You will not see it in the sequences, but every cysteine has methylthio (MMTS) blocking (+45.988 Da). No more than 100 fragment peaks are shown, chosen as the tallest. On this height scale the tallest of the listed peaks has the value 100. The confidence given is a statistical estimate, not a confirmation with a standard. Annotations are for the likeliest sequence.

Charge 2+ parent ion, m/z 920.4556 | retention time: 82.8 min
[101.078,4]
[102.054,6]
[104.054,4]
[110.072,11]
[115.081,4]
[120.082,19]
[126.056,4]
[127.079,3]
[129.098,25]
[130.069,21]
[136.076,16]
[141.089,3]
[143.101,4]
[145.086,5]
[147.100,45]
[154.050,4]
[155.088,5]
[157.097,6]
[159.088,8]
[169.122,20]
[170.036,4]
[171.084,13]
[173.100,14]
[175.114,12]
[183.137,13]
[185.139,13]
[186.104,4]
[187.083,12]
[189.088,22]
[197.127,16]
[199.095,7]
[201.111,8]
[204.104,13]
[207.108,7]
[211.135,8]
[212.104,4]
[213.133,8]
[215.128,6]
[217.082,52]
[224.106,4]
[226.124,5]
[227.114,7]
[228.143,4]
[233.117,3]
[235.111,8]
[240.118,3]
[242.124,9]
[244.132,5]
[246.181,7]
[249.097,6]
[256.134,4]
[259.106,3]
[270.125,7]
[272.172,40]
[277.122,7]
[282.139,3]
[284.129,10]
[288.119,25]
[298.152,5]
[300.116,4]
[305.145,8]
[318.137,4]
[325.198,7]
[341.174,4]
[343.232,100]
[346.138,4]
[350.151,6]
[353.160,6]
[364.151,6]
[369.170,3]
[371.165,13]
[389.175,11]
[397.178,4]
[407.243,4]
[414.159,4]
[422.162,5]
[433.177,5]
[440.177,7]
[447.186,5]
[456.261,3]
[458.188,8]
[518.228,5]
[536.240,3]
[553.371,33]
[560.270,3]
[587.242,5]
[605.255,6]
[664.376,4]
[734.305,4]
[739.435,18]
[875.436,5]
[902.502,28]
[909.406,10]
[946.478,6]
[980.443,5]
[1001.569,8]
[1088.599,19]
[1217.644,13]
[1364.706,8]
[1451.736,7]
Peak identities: y2 +VK = 246.181, y3 +P = 343.232, y5 +PI = 553.371, y7 +GE = 739.435, y8 +Y = 902.502, y9 +V = 1001.569, y10 +S = 1088.599, y11 +E = 1217.644, y12 +F = 1364.706, y13 +S = 1451.736, b2 +SE = 217.082, b3 +A = 288.119, b5-H2O = 458.188, b6-H2O = 605.255, b7-H2O = 734.305, a2 = 189.088, int SFE-H2O = 346.138, int SFE = 364.151, int YGEP = 447.186, Imm-E = 102.054, Imm-F = 120.082, Imm-Y = 136.076
Sequences that fit:
1. SEATSFESVYGEPIPVK	0.99
Modified residues: none; Calculated monoisotopic mass: 1838.8938 Da; Precursor error: +1.5 ppm; Intensity explained: 40%; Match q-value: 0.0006

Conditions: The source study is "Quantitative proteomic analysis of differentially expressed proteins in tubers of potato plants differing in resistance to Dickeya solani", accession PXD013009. The sample originates from Solanum tuberosum. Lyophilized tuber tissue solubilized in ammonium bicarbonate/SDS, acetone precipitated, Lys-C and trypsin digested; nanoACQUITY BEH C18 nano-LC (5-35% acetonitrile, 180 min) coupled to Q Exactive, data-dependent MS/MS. Sample details: material: tuber tissue. The peptides result from digestion with trypsin. The spectra were recorded on Q Exactive.